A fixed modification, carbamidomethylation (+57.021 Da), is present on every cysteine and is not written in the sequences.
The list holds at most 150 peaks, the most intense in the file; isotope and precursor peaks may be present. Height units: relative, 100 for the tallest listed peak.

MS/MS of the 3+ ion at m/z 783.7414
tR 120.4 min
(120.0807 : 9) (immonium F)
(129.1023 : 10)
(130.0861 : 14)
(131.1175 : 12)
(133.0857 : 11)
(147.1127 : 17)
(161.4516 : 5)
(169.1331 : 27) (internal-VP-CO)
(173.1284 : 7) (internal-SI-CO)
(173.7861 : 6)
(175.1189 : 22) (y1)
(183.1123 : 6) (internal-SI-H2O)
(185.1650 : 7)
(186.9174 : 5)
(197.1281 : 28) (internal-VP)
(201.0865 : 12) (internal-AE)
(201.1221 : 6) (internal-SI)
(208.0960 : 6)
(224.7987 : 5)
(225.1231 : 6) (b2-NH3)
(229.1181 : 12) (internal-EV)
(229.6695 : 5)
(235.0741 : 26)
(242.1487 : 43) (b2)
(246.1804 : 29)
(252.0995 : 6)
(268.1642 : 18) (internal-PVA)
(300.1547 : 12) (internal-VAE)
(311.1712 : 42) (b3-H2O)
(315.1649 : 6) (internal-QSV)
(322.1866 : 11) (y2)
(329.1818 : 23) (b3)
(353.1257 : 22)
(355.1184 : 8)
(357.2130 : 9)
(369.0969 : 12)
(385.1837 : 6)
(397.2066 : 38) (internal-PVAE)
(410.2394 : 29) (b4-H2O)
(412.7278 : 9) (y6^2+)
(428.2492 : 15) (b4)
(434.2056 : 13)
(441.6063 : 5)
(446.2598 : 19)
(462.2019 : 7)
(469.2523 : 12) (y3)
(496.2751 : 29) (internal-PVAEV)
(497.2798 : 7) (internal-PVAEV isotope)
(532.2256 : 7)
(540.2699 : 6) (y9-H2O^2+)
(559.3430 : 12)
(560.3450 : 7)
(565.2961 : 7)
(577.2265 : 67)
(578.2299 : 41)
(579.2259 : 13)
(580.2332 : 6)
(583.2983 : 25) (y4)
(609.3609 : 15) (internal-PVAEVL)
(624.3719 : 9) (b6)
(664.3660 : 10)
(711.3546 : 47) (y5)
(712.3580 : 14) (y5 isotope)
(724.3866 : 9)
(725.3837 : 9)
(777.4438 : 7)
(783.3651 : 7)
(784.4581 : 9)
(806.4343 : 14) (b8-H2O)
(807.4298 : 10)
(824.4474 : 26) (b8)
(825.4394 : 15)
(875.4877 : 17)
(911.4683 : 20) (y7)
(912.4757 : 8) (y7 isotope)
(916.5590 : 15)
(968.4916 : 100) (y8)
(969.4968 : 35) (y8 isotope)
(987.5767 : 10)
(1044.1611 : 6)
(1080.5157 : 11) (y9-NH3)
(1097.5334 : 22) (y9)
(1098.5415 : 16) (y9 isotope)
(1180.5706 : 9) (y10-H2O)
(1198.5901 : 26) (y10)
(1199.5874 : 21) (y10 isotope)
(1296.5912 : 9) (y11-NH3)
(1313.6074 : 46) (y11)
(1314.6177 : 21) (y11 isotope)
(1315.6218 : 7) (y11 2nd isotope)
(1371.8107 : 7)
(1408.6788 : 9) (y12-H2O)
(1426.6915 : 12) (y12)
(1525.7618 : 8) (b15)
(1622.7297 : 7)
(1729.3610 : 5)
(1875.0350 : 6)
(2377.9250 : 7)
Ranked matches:
1) IQSVPVAEVLDTEGSIQNFFR, 99%
Molecular formula: C105H165N27O34
Monoisotopic mass: 2348.2012 Da
Precursor error: +0.5 ppm
Explained intensity: 62%
Backbone bonds with an ion: 17 of 20
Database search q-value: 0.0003
Organism: Homo sapiens
Observed mass: 2348.202 Da
Peptide ends: one end was not made by the enzyme
Order not shown by the fragments: I1-Q2, P5-V6, A7-E8

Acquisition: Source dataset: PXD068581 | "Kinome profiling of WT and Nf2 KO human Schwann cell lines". Derived from Homo sapiens. Proteins were digested with trypsin. Mass spectrometer Q Exactive HF, fragmentation HCD.